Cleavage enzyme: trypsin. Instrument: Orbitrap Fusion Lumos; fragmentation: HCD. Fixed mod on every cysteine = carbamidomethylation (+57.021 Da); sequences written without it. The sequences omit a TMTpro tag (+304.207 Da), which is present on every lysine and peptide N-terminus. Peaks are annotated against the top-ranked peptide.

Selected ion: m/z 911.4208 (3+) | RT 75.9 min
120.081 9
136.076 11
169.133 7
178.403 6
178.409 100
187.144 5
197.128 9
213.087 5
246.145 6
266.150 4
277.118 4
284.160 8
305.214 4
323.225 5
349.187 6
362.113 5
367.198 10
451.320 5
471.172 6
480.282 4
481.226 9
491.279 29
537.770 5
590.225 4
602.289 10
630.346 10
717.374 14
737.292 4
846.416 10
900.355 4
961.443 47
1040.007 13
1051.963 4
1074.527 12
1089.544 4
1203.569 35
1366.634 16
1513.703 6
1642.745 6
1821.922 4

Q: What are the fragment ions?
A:
961.443: b6
1203.569: b8
491.279: b2
1366.634: b9
717.374: b4
1074.527: b7
136.076: immonium Y
630.346: y6
846.416: b5
197.128: internal-VP
120.081: immonium F
284.160: internal-PVS
169.133: internal-VP-CO
471.172: internal-PEED
1513.703: b10
246.145: y2
1642.745: b11
362.113: internal-CSN
305.214: whole tag
277.118: internal-FE
266.150: internal-PVS-H2O

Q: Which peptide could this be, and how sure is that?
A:
1. GEPEEDLEYFECSNVPVSTIN - high

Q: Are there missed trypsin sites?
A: Zero missed sites.